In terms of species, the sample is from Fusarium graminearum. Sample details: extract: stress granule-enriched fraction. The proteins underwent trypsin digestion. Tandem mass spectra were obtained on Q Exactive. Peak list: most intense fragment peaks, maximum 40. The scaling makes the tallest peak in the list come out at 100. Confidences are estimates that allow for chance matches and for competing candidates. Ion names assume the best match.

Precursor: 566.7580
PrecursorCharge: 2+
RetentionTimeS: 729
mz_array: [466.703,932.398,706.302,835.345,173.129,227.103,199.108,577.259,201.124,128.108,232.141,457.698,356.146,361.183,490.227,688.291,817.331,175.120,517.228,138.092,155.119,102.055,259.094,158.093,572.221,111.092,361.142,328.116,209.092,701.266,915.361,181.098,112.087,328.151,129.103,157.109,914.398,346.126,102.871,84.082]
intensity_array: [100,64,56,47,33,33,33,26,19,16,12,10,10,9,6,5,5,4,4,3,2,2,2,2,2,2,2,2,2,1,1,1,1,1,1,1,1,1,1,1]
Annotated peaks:
ion	m/z
y8++	466.703
y8	932.398
y6	706.302
y7	835.345
a2	173.129
internal-PE	227.103
internal-TP	199.108
y5	577.259
b2	201.124
y2	232.141
y8-H2O++	457.698
internal-PEE	356.146
y3	361.183
y4	490.227
y6-H2O	688.291
y7-H2O	817.331
y1	175.120
y9++	517.228
imm E	102.055
internal-EE	259.094
y1-NH3	158.093
internal-PEESE	572.221
internal-EES-H2O	328.116
internal-PE-H2O	209.092
internal-PEESEE	701.266
internal-TP-H2O	181.098
imm R-NH3	112.087
internal-TPE	328.151
y1-H2O	157.109
internal-EES	346.126
Rank 1: VTPEESEEGR 99%
Error: -2.6 ppm; Explained intensity: 94%; Bond coverage: 9 of 9; From protein: Nucleosome assembly protein (FUG_LOCUS421383, A0A4U9F585); Location: 220-229; Measured neutral mass: 1131.501 Da; Stretches of unproven order: none